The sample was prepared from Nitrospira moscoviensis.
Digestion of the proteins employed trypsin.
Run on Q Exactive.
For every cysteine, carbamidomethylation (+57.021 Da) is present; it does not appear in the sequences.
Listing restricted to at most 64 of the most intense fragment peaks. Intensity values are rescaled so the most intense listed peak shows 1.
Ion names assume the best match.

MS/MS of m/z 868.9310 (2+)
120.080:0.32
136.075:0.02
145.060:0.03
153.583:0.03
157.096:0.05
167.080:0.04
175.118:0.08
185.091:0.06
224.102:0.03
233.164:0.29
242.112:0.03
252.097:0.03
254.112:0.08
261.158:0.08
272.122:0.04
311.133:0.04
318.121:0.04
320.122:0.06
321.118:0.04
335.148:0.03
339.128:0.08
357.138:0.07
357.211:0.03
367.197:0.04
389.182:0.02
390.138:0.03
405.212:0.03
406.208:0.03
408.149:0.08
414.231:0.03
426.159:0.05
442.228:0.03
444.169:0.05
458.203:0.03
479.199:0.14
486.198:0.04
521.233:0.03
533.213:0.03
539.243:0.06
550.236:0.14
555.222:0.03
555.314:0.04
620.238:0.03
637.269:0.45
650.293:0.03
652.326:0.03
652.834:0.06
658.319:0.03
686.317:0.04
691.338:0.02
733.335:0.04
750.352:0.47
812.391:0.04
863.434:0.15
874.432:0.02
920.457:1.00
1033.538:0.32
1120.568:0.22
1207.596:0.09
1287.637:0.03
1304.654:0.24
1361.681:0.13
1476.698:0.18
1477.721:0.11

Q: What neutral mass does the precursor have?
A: Applying (m/z − 1.00728) × 2 yields 1735.847 Da.

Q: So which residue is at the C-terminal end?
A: That is arginine (R).

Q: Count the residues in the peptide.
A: Number of residues: 17.

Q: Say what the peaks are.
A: F immonium 120.080 | GS internal 145.060 | PS-CO internal 157.096 | PS-H2O internal 167.080 | y1 175.118 | PS internal 185.091 | GPS-H2O internal 224.102 | a2 233.164 | GPS internal 242.112 | PSS-H2O internal 254.112 | b2 261.158 | PSS internal 272.122 | y2-NH3 318.121 | FN[Deamidated]G internal 320.122 | y2 335.148 | N[Deamidated]GPS internal 357.138 | PSSIG internal 442.228 | y4 479.199 | y5-NH3 533.213 | y5 550.236 | y6-NH3 620.238 | y6 637.269 | y13 2+ 652.834 | b7-H2O 686.317 | y7 750.352 | y16 2+ 812.391 | y8 863.434 | b9 874.432 | y9 920.457 | y10 1033.538 | y11 1120.568 | y12 1207.596 | y13-NH3 1287.637 | y13 1304.654 | y14 1361.681 | y15 1476.698

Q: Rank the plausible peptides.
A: IFN[Deamidated]GPSSIGIISAGSCR (0.99)

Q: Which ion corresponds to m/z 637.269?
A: The annotation at m/z 637.269 is y6, which stands for the last 6 residues (SAGSCR), charge 1+.